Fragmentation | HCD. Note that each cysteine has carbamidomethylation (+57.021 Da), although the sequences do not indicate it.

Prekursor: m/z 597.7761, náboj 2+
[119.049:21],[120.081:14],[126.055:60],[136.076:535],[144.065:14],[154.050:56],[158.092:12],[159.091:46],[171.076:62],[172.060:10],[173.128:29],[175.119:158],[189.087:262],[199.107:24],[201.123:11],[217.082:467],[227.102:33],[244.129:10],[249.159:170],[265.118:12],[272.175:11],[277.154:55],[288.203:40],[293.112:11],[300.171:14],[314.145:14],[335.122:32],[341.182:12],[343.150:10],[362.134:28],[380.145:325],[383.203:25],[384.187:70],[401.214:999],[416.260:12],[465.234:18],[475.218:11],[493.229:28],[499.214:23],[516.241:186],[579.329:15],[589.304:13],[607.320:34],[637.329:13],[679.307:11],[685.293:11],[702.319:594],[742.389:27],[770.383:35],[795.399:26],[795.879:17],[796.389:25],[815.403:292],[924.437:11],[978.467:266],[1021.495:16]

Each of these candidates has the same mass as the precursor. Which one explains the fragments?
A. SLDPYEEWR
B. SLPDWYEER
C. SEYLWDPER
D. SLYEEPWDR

SEYLWDPER, choice C. Count the b and y ions that match: 2 for A, 2 for B, 10 for C and 4 for D.

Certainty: 0.99
Labelled peaks:
136.076 → Imm-Y
158.092 → y_1-NH3
159.091 → Imm-W
175.119 → y_1
189.087 → a_2
199.107 → int(PE-CO)
217.082 → b_2
227.102 → int(PE)
249.159 → int(YL-CO)
265.118 → int(EY-CO)
272.175 → int(LW-CO)
277.154 → int(YL)
293.112 → int(EY)
300.171 → int(LW)
343.150 → y_5-NH3++
362.134 → b_3-H2O
380.145 → b_3
383.203 → y_3-H2O
384.187 → y_3-NH3
401.214 → y_3
465.234 → a_4
475.218 → b_4-H2O
493.229 → b_4
499.214 → y_4-NH3
516.241 → y_4
679.307 → b_5
685.293 → y_5-NH3
702.319 → y_5
815.403 → y_6
978.467 → y_7